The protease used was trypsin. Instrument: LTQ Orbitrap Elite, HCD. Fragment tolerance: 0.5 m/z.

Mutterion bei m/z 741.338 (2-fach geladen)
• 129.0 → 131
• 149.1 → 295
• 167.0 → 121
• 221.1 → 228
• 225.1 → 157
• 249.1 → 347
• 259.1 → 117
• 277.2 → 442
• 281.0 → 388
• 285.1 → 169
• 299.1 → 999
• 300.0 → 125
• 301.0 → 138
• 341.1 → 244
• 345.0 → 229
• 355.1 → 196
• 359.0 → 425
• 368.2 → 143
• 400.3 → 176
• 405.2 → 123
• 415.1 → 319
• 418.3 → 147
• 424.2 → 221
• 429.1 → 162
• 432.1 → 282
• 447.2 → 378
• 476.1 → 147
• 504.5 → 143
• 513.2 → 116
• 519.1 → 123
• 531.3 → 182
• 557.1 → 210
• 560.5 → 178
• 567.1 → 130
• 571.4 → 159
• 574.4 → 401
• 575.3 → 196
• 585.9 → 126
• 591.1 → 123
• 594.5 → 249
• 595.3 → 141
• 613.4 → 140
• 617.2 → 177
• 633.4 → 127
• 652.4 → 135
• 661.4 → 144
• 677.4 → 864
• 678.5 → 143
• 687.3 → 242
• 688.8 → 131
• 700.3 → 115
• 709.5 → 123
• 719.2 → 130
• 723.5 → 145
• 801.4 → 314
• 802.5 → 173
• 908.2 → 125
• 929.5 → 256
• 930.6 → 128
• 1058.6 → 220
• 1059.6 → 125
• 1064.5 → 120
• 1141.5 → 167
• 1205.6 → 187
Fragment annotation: 418.3: y_4 | 574.4: y_5 | 687.3: y_6 | 801.4: y_7 | 929.5: y_8 | 1058.6: y_9 | 1205.6: y_10 | 277.2: b_2 | 424.2: b_3 | 1064.5: b_8 | 400.3: y_4-H2O | 259.1: b_2-H2O | 249.1: a_2 | 575.3: y_5 iso1 | 802.5: y_7 iso1 | 930.6: y_8 iso1 | 1059.6: y_9 iso1
Proposed sequence: FEM[+15.9949]EQNLRQGVD - 0.99
PTMs: oxidation on M3; Calculated mass: 1480.6616 Da; Explained intensity: 28%; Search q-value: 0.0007; Protein: Keratin, type I cytoskeletal 9 (KRT9, P35527); Residues: 243-254; Taxon: Homo sapiens